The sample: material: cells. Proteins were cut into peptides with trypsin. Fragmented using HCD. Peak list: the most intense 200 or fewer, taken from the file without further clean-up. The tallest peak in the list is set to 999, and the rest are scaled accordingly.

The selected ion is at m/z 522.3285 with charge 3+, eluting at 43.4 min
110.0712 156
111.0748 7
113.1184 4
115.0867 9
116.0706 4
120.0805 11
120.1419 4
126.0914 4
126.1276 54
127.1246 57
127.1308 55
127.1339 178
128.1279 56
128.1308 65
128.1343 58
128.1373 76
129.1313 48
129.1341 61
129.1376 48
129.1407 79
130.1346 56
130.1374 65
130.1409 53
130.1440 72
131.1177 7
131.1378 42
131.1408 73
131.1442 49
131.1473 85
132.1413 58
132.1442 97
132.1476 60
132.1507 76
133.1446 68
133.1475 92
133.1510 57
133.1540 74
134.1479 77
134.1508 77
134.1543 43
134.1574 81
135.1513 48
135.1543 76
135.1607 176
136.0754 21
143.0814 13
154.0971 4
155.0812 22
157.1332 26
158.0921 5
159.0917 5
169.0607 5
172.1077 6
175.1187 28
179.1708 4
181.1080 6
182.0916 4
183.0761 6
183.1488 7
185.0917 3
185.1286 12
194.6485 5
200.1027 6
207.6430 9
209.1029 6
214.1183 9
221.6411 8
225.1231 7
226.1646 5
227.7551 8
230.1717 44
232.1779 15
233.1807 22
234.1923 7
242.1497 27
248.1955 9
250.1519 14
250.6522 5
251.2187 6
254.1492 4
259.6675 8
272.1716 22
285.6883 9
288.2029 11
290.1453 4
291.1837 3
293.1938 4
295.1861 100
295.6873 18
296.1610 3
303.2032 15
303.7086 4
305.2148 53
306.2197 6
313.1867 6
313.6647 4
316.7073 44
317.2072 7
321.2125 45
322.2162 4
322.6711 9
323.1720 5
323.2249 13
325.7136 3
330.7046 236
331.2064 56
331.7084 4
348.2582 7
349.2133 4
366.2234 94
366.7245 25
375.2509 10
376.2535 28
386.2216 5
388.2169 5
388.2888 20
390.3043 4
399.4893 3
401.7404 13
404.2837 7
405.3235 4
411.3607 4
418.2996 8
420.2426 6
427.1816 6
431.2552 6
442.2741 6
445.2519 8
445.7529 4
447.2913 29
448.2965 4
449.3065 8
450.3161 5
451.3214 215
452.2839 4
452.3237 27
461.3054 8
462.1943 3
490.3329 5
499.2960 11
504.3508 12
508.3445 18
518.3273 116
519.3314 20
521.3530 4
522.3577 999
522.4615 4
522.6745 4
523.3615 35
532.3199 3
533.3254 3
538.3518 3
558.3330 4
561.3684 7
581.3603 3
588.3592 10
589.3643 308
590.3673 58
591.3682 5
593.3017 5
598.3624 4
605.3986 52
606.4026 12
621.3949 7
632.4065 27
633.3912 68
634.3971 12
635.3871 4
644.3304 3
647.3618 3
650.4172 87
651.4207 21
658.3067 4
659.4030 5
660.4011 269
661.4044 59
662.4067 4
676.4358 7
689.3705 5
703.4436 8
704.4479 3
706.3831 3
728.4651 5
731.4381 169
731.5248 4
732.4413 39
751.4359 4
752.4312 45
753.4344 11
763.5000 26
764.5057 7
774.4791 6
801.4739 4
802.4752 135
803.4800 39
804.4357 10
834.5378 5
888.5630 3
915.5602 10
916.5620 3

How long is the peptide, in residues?
The peptide has 11 residues.

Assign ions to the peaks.
451.3214 -> y1 | 226.1646 -> y1^2 | 650.4172 -> y3 | 325.7136 -> y3^2 | 763.5000 -> y4 | 834.5378 -> y5 | 376.2535 -> b1 | 447.2913 -> b2 | 518.3273 -> b3 | 589.3643 -> b4 | 660.4011 -> b5 | 731.4381 -> b6 | 802.4752 -> b7 | 915.5602 -> b8 | 504.3508 -> y2-H2O | 632.4065 -> y3-H2O | 633.3912 -> y3-NH3 | 348.2582 -> a1 | 490.3329 -> a3 | 561.3684 -> a4 | 703.4436 -> a6 | 774.4791 -> a7 | 115.0867 -> internal-AA-CO | 143.0814 -> internal-AA | 157.1332 -> internal-AL-CO | 172.1077 -> internal-QA-CO | 185.1286 -> internal-AL | 200.1027 -> internal-QA | 214.1183 -> internal-AAA | 242.1497 -> internal-LQ | 313.1867 -> internal-ALQ | 305.2148 -> tag ion | 126.1276 -> reporter | 127.1246 -> reporter | 127.1308 -> reporter | 127.1339 -> reporter | 128.1279 -> reporter | 128.1308 -> reporter | 128.1343 -> reporter | 128.1373 -> reporter | 129.1313 -> reporter | 129.1341 -> reporter | 129.1376 -> reporter | 129.1407 -> reporter | 130.1346 -> reporter | 130.1374 -> reporter | 130.1409 -> reporter | 130.1440 -> reporter | 131.1378 -> reporter | 131.1408 -> reporter | 131.1442 -> reporter | 131.1473 -> reporter | 132.1413 -> reporter | 132.1442 -> reporter | 132.1476 -> reporter | 132.1507 -> reporter | 133.1446 -> reporter | 133.1475 -> reporter | 133.1510 -> reporter | 133.1540 -> reporter | 134.1479 -> reporter | 134.1508 -> reporter | 134.1543 -> reporter | 134.1574 -> reporter | 135.1513 -> reporter | 135.1543 -> reporter | 135.1607 -> reporter | 306.2197 -> tag ion isotope | 448.2965 -> b2 isotope | 452.3237 -> y1 isotope | 519.3314 -> b3 isotope | 590.3673 -> b4 isotope | 591.3682 -> b4 2nd isotope | 634.3971 -> y3-NH3 isotope | 651.4207 -> y3 isotope | 661.4044 -> b5 isotope | 662.4067 -> b5 2nd isotope | 704.4479 -> a6 isotope | 732.4413 -> b6 isotope | 764.5057 -> y4 isotope | 803.4800 -> b7 isotope | 916.5620 -> b8 isotope

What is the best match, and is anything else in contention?
[+304.2071]-AAAAAAALQAK[+304.2071]
Chance of being right: 99%

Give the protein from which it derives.
Large ribosomal subunit protein uL4 (RPL4, P36578), residues 354 to 364.

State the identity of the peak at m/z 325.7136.
m/z 325.7136 is assigned as y3^2, that is, the last 3 residues (QAK), charge 2+.